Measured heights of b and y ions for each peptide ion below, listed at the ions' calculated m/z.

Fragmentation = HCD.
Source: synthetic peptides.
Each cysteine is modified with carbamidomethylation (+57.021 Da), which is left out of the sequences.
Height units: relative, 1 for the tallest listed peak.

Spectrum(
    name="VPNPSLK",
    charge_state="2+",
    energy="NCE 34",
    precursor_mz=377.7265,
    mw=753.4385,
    peaks=[(147.113, 0.413, "y1"), (197.128, 0.072, "b2"), (222.644, 0.020, "y4++"), (260.197, 0.152, "y2"), (328.192, 0.283, "y6++"), (347.229, 0.124, "y3"), (444.282, 1.000, "y4"), (558.325, 0.337, "y5"), (655.377, 0.285, "y6")]
)

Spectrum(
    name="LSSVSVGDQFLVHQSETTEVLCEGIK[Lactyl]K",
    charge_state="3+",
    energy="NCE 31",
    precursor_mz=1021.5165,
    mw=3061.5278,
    peaks=[(147.113, 0.612, "y1"), (201.123, 0.538, "b2"), (288.155, 0.391, "b3"), (347.229, 0.865, "y2"), (387.224, 0.068, "b4"), (460.313, 0.020, "y3"), (474.256, 0.151, "b5"), (509.784, 0.016, "y8++"), (517.334, 0.310, "y4"), (573.324, 0.082, "b6"), (630.346, 0.315, "b7"), (646.377, 0.285, "y5"), (685.359, 0.037, "b13++"), (792.904, 0.036, "b15++"), (915.949, 0.016, "y15++"), (919.492, 0.016, "y7"), (958.473, 0.327, "b18++"), (1018.560, 0.026, "y8"), (1022.995, 1.000, "b19++"), (1072.529, 0.064, "b20++"), (1133.584, 0.008, "b11"), (1209.086, 0.032, "b22++"), (1217.102, 0.040, "y20++"), (1232.652, 0.075, "b12"), (1245.613, 0.172, "y21++"), (1248.650, 0.013, "y10"), (1295.147, 0.008, "y22++"), (1302.118, 0.053, "b24++"), (1338.663, 0.078, "y23++"), (1358.660, 0.023, "b25++"), (1369.711, 0.006, "b13"), (1458.718, 0.012, "b26++"), (1693.831, 0.044, "y14"), (1713.844, 0.009, "b16")]
)

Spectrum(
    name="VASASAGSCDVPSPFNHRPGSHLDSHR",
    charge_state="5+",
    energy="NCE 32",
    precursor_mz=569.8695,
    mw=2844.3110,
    peaks=[(171.113, 0.198, "b2"), (175.119, 0.292, "y1"), (258.145, 0.076, "b3"), (312.178, 0.057, "y2"), (314.164, 0.008, "y5++"), (329.182, 0.049, "b4"), (399.210, 0.147, "y3"), (416.214, 0.082, "b5"), (471.568, 0.009, "y12+++"), (503.247, 0.098, "y9++"), (514.237, 0.059, "y4"), (520.591, 0.032, "y13+++"), (544.273, 0.040, "b7"), (552.942, 1.000, "y14+++"), (581.297, 0.022, "y10++"), (581.952, 0.387, "y15+++"), (614.303, 0.797, "y16+++"), (627.321, 0.029, "y5"), (647.326, 0.049, "y17+++"), (649.827, 0.064, "y11++"), (685.668, 0.007, "y18+++"), (706.848, 0.090, "y12++"), (764.380, 0.039, "y6"), (768.023, 0.017, "y20+++"), (780.382, 0.157, "y13++"), (787.030, 0.057, "y21+++"), (810.709, 0.045, "y22+++"), (828.909, 0.347, "y14++"), (839.719, 0.024, "y23+++"), (863.398, 0.012, "y24+++"), (872.425, 0.114, "y15++"), (906.362, 0.268, "b10"), (920.951, 0.204, "y16++"), (1005.486, 0.017, "y9")]
)